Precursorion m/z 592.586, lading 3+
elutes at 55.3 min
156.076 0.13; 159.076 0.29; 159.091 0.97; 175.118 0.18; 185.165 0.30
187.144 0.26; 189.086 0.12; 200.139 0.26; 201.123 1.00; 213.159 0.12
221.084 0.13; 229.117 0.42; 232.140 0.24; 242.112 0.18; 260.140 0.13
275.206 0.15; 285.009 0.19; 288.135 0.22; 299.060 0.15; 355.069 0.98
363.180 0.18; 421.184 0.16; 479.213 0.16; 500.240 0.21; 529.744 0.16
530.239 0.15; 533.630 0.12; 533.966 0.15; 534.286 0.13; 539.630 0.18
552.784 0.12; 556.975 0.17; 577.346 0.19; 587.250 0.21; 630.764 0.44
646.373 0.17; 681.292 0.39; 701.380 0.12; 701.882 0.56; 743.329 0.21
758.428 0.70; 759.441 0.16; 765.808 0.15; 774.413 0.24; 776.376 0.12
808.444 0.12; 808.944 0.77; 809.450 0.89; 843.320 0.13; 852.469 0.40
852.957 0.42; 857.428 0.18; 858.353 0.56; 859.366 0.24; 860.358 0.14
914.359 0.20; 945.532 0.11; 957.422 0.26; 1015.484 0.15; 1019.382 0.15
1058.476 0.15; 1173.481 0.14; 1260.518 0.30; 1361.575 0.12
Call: VEWTSDTVDNEHMGR (prob. 0.90)
Calculated mass: 1774.7581 Da | Bond coverage: 12 of 14 | Protein's organism: Cricetulus griseus | Residues whose order the peaks leave open: V1-E2, N10-E11
Peak assignments: 159.091 is imm(W), 175.118 is y1, 201.123 is a2, 229.117 is b2, 232.140 is y2, 242.112 is y4-NH3²⁺, 363.180 is y3, 479.213 is y8²⁺, 500.240 is y4, 529.744 is y9²⁺, 587.250 is y10²⁺, 630.764 is y11²⁺, 681.292 is y12²⁺, 743.329 is y6, 765.808 is y13-NH3²⁺, 858.353 is y7, 957.422 is y8, 1058.476 is y9, 1173.481 is y10, 1260.518 is y11, 1361.575 is y12

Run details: Taxon: Cricetulus griseus. The sample was digested using trypsin. The mass spectrometer used was Orbitrap Eclipse, with HCD as the fragmentation method.